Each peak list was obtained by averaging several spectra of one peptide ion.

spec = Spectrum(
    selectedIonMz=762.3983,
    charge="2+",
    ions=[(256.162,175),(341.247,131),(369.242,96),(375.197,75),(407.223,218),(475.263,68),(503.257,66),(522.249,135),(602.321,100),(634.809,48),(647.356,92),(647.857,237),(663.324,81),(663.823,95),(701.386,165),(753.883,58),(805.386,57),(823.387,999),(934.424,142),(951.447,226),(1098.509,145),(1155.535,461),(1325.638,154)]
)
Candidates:
1) VVGIGFQPGFDPYK [99%]
PTMs: none; Formula: C74H106N16O19; Bonds covered: 8 of 13; Order not fixed by the main ion series: P8-F10, P12-K14
Matched peaks: 256.162 [b3], 341.247 [a4], 369.242 [b4], 375.197 [int GIGF], 407.223 [y3], 522.249 [y4], 634.809 [y11++], 663.324 [y12++], 663.823 [y12++ isotope], 701.386 [b7], 753.883 [parent-NH3++], 805.386 [y7-H2O], 823.387 [y7], 934.424 [y8-NH3], 951.447 [y8], 1098.509 [y9], 1155.535 [y10], 1325.638 [y12]

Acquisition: This sample is of Zea mays origin. Ion dissociation was performed by CID.